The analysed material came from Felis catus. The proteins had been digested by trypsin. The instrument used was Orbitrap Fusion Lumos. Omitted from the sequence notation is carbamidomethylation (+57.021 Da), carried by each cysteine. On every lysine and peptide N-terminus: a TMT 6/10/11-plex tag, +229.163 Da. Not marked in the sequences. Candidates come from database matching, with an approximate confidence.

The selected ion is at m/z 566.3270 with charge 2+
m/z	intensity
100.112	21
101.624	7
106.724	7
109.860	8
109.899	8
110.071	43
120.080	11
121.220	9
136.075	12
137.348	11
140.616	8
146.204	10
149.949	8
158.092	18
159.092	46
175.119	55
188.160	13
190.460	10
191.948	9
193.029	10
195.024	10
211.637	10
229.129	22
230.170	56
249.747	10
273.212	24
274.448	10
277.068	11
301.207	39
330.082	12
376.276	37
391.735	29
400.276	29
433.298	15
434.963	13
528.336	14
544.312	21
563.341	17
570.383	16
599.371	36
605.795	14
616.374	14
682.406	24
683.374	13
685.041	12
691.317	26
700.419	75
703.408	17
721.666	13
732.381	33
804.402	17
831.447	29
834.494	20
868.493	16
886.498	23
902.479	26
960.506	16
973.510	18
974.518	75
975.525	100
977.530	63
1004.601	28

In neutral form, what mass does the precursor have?
First m/z − 1.00728, then × 2: 1130.639 Da.

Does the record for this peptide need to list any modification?
No, there is none to report.

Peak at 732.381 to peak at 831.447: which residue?
gap=99.066; residue=valine (V); residue mass=99.068

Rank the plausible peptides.
* AVQATWAR (0.99)

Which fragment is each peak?
  158.092 y1-17
  159.092 Imm-W
  175.119 y1
  229.129 y2-17
  230.170 tag ion
  273.212 a1
  301.207 b1
  400.276 b2
  528.336 b3
  599.371 b4
  682.406 b5-18
  700.419 b5
  732.381 y6
  831.447 y7
  868.493 b6-18
  886.498 b6

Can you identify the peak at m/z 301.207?
The ion b1 accounts for m/z 301.207: the first residue (A), charge 1+.

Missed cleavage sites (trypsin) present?
It has none.

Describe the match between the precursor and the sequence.
By calculation the m/z is 566.3272, which means an error of -0.4 ppm.

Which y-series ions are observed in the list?
y1, y6 and y7.